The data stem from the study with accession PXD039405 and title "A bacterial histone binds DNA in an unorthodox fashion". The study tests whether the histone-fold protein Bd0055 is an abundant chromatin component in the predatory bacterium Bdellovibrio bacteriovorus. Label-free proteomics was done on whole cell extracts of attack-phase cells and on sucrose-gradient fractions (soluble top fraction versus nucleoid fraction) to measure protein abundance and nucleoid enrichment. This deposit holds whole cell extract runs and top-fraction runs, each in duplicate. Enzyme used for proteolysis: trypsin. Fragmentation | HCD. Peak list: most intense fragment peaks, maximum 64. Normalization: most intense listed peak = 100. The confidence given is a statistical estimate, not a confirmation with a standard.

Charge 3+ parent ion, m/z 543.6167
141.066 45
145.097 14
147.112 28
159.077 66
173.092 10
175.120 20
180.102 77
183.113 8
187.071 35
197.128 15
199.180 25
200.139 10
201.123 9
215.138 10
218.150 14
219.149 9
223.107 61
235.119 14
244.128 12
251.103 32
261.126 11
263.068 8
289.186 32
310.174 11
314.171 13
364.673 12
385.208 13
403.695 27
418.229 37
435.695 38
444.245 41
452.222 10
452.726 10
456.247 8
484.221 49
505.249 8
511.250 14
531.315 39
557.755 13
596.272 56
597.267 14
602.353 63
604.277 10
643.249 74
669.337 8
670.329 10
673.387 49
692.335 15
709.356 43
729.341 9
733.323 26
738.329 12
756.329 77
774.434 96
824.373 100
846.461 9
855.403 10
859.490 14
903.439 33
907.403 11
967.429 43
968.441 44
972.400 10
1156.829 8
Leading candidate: TM[Oxidation]HEGALVTAAIEAAK, probability 99%
Error: +2.6 ppm
Backbone bonds with an ion: 10 of 15
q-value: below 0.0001
Protein match: DUF4442 domain-containing protein (B9G79_01615, A0A1Z3N4M0)
Observed mass: 1627.828 Da
Stretches of unproven order: T1-A6
Fragment assignments: 147.112 = y1; 218.150 = y2; 289.186 = y3; 145.097 = y3++; 418.229 = y4; 531.315 = y5; 602.353 = y6; 673.387 = y7; 774.434 = y8; 643.249 = b6; 756.329 = b7; 855.403 = b8; 200.139 = y2-H2O; 201.123 = y2-NH3; 692.335 = b7-CH4SO; 738.329 = b7-H2O; 244.128 = int(TAA); 314.171 = int(AIE); 385.208 = int(AAIE)